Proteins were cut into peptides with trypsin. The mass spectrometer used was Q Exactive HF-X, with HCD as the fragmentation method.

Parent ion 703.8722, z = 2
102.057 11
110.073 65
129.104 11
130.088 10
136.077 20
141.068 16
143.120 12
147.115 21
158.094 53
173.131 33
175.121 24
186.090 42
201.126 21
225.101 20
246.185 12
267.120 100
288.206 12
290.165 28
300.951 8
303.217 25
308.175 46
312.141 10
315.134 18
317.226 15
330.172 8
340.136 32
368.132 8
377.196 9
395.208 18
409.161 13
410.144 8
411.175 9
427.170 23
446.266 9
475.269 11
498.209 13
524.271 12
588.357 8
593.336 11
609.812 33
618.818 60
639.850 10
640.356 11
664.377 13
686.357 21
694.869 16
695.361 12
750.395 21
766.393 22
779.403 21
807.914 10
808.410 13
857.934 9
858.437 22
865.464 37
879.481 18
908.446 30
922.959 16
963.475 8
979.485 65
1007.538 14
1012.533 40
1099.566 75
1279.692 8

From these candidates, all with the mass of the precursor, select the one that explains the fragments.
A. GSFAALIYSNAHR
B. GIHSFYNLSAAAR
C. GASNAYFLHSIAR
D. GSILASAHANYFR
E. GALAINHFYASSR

Which one? B, GIHSFYNLSAAAR. Matched fragment ions of the b and y series: 1 for A, 9 for B, 2 for C, 1 for D and 1 for E.

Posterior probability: 99%
Peak annotations: y10 1099.566, imm. H 110.073, y11(2+) 618.818, y1-NH3 158.094, b3 308.175, y9 1012.533, y8 865.464, y11-H2O(2+) 609.812, int(LS-CO) 173.131, b3-H2O 290.165, y1 175.121, int(LS) 201.126, imm. Y 136.077, int(HS) 225.101, b4 395.208, precursor-H2O(2+) 694.869, a2 143.120, b5-H2O 524.271, precursor-NH3(2+) 695.361, y5 475.269, b4-H2O 377.196, y6 588.357